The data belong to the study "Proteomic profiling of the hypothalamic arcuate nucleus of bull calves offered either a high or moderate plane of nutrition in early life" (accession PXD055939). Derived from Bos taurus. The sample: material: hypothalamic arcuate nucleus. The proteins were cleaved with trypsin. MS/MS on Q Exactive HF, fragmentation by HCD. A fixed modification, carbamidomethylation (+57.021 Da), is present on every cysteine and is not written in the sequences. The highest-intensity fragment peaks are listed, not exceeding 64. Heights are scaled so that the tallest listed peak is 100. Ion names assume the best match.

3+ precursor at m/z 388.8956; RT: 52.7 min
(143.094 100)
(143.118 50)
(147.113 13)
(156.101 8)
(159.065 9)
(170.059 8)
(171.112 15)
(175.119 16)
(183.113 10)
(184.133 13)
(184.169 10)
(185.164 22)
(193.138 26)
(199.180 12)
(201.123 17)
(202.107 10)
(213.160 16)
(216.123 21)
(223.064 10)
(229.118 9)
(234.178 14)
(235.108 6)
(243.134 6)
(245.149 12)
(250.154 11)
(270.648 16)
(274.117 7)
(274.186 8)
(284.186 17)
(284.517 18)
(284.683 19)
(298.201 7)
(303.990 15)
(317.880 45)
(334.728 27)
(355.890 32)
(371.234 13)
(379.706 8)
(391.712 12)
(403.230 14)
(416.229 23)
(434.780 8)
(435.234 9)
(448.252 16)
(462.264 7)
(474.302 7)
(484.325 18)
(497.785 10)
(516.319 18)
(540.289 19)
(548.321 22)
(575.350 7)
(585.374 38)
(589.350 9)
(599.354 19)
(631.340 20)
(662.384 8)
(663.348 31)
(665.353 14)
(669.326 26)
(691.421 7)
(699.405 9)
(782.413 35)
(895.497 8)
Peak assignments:
175.119 → y1
403.230 → y3
540.289 → y4
270.648 → y4^2
669.326 → y5
782.413 → y6
391.712 → y6^2
895.497 → y7
448.252 → y7^2
497.785 → y8^2
171.112 → b2
143.118 → a2
Leading candidate: AVVLLEHVER (99%)
Modified residues: none
Formula: C52H89N15O15
Monoisotopic mass: 1163.6663 Da
Backbone bonds with an ion: 7 of 9
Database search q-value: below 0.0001
Organism: Bos taurus
Order taken from the database: A1-V2, V8-E9